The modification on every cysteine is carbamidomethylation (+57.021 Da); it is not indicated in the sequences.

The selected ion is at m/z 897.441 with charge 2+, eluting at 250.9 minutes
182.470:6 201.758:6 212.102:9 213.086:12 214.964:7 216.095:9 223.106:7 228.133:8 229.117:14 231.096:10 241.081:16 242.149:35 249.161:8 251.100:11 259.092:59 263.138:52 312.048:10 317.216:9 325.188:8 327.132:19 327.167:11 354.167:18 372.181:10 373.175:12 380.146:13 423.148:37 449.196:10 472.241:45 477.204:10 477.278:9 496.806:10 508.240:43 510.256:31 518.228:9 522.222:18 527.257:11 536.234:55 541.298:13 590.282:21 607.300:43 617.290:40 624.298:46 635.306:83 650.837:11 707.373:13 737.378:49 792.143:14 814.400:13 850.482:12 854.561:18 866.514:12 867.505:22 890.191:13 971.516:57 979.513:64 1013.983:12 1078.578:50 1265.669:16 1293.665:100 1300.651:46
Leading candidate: EELQSQVELLNSFEK with an M+1 precursor (more likely than not); EELQ(deam)SQVELLNSFEK (less likely)
Source protein: Tripeptidyl-peptidase 2 (TPP2, P29144) | Organism: Homo sapiens | Observed mass: 1792.867 Da (M+1 peak)
Ions assigned for the first candidate:
a2+	231.096
b2-H2O+	241.081
b2+	259.092
b3-H2O+	354.167
b3+	372.181
y4+	510.256
y5+	624.298
y6+	737.378
b7+	814.400
y7+	850.482
y8+	979.513
y9+	1078.578
y11+	1293.665

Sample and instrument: Organism(s): Homo sapiens. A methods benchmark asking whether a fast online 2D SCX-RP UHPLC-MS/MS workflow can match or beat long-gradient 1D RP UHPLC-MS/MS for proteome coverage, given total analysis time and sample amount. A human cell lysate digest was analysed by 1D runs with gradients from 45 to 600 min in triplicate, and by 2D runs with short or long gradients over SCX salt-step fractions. Digestion protease: trypsin. For these spectra the fragmentation method was HCD.